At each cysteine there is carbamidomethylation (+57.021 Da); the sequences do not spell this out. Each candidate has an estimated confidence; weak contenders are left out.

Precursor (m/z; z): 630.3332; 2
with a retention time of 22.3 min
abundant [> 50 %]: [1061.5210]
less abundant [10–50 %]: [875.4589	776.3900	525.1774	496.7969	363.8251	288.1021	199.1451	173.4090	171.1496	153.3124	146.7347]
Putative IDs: {"VVGEVTQESVGR": "90%"}
Modified residues: none
Chemical formula: C52H90N16O20
Calculated mass: 1258.6517 Da
Mass error: +0.1 ppm
Bond coverage: 3 of 11
Precursor neutral mass: 1258.652 Da
Residues the ladder does not order: G3-E4, T6-R12
Ion assignments:
y10 1061.5210
y7 776.3900
a2 171.1496
y8 875.4589
b2 199.1451

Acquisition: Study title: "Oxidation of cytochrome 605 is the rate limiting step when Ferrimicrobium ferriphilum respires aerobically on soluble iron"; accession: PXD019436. Taxonomy: Ferrimicrobium acidiphilum DSM 19497. Proteins were subjected to digestion with trypsin. How were the spectra acquired? On Orbitrap Fusion, using HCD.